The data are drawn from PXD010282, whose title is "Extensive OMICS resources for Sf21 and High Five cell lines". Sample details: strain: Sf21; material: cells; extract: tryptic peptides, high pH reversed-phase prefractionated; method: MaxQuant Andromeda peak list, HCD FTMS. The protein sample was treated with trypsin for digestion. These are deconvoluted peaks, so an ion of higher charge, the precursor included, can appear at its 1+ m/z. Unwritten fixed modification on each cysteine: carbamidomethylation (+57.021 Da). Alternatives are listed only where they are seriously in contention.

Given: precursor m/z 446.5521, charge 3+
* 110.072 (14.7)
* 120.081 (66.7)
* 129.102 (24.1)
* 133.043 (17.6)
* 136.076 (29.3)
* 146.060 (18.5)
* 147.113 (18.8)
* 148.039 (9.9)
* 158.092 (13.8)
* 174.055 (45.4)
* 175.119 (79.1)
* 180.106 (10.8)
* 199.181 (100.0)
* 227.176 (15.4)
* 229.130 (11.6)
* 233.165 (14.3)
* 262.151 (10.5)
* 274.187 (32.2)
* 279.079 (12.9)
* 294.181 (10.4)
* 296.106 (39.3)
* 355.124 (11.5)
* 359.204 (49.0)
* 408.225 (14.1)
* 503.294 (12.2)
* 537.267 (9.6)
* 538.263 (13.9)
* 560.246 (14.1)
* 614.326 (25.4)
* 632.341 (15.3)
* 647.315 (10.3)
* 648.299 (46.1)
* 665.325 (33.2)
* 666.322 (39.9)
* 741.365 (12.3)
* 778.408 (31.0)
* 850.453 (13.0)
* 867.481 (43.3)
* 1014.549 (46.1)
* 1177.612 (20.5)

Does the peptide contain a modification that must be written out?
None.

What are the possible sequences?
CYFPRPNEVR
Reliability: 99%

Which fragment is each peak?
y1 at 175.119 | y2 at 274.187 | y5 at 614.326 | y7 at 867.481 | y8 at 1014.549 | y9 at 1177.612 | y1-NH3 at 158.092 | y7-NH3 at 850.453 | a1 at 133.043 | a2 at 296.106 | F immonium at 120.081 | Y immonium at 136.076

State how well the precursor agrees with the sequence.
We calculate m/z 446.5522, so the error is -0.1 ppm.

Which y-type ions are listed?
y1, y2, y5, y7, y8 and y9.